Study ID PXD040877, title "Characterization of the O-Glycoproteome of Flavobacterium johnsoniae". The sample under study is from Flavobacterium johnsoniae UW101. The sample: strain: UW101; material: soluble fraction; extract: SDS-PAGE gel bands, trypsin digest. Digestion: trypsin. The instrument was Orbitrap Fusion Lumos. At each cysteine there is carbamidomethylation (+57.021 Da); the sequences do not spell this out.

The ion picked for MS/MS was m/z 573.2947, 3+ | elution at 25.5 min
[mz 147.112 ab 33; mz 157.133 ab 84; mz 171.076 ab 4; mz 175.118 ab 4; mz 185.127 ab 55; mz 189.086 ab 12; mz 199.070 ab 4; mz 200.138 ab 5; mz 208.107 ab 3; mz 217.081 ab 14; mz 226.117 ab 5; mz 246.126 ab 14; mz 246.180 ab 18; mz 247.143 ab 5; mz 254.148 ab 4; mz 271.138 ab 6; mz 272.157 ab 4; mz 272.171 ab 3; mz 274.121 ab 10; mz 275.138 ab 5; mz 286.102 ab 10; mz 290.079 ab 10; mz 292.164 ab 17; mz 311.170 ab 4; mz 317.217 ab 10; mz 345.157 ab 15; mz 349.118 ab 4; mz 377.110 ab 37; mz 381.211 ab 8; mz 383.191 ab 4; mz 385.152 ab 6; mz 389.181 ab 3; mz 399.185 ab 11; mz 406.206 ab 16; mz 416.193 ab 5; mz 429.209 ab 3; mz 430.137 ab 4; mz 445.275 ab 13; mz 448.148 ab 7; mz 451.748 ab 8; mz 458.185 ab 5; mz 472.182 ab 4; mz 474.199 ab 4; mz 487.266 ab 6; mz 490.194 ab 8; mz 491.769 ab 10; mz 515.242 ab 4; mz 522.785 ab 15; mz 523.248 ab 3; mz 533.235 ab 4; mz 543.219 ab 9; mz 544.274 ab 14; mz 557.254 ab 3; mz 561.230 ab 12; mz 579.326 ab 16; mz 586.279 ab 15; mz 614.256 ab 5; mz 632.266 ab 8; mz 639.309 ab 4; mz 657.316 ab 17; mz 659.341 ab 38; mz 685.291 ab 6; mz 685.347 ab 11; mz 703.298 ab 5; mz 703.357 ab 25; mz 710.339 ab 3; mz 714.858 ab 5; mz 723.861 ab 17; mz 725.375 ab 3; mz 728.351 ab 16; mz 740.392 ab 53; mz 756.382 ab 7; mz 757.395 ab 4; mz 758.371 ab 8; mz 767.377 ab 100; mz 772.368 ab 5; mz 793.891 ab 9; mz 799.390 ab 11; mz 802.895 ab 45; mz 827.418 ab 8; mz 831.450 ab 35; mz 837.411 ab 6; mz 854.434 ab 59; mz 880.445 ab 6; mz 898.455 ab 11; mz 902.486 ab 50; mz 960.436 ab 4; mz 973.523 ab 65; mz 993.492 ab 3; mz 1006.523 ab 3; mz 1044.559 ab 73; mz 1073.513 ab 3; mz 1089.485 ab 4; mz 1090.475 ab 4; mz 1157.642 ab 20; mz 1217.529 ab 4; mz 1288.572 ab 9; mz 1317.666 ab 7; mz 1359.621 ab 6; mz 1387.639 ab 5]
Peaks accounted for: 147.11 -> y1, 246.18 -> y2, 317.22 -> y3, 445.28 -> y5, 703.36 -> y7, 831.45 -> y8, 902.49 -> y9, 451.75 -> y9²⁺, 973.52 -> y10, 487.27 -> y10²⁺, 1044.56 -> y11, 522.79 -> y11²⁺, 1157.64 -> y12, 579.33 -> y12²⁺, 1317.67 -> y13, 659.34 -> y13²⁺, 723.86 -> y14²⁺, 767.38 -> y15²⁺, 802.90 -> y16²⁺, 185.13 -> b2, 272.16 -> b3, 561.23 -> b5, 685.35 -> y7-H2O, 714.86 -> y14-H2O²⁺, 758.37 -> y15-H2O²⁺, 793.89 -> y16-H2O²⁺, 254.15 -> b3-H2O, 383.19 -> b4-H2O, 543.22 -> b5-H2O, 157.13 -> a2, 533.24 -> a5, 189.09 -> int(SE-CO), 199.07 -> int(SE-H2O), 200.14 -> int(AK), 217.08 -> int(SE), 246.13 -> int(CL-CO), 274.12 -> int(CL), 290.08 -> int(EC), 345.16 -> int(CLA), 377.11 -> int(SEC), 416.19 -> int(CLAA), 448.15 -> int(ASEC), 474.20 -> int(ECLA), 490.19 -> int(SECL)
Possible peptides:
* LASECLAAAKEEGAAVK (99%)
Mods: only the fixed ones; Molecular formula: C72H124N20O26S; Theoretical neutral mass: 1716.8716 Da; Error: -5.4 ppm; Matched intensity: 67%; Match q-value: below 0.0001; Organism: Flavobacterium johnsoniae
Probably co-isolated: YKNPVYSFK, charge 2, m/z 573.30; its peaks: 292.16 -> b2, 381.21 -> y3, 406.21 -> b3, 544.27 -> y4, 740.39 -> y6, 854.43 -> y7